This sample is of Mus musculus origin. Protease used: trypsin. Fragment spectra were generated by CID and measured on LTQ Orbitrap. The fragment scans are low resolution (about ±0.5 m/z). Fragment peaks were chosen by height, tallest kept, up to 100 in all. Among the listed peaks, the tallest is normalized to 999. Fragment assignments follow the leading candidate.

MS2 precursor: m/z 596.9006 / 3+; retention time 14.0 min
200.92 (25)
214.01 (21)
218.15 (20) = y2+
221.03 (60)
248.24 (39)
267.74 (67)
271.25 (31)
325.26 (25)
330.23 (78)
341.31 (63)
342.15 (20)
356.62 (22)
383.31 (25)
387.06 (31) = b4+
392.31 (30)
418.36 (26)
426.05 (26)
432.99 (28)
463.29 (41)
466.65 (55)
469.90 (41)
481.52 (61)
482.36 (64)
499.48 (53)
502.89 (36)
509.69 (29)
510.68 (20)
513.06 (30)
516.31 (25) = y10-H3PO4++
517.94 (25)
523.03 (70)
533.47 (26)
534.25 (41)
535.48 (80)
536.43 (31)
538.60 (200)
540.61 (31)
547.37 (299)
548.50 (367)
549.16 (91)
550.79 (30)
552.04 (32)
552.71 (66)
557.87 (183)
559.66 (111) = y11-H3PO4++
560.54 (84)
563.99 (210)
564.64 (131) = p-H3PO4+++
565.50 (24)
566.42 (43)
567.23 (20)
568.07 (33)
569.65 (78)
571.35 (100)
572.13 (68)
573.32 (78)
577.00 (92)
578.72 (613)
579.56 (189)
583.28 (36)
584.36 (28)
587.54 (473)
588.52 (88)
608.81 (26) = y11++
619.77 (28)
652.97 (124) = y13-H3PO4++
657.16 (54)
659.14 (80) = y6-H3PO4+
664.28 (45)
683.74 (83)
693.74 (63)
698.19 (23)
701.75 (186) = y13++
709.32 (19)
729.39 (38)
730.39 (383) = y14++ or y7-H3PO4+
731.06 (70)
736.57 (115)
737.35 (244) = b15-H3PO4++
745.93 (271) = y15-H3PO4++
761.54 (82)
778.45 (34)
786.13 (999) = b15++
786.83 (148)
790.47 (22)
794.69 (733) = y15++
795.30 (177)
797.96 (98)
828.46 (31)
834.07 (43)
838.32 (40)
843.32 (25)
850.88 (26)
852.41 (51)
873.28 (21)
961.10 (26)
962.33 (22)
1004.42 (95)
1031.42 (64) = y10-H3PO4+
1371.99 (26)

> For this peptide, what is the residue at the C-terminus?
Lysine, i.e. K.

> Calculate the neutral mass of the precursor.
The value is 1787.680 Da, the product of (m/z − 1.00728) and 3.

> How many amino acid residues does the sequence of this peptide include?
Number of residues: 17.

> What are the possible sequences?
AEEGGESEGDAS[+79.9663]EKDAK
Confidence: high, 85%
Close rivals: AEEGGES[+79.9663]EGDASEKDAK (very low, 10%)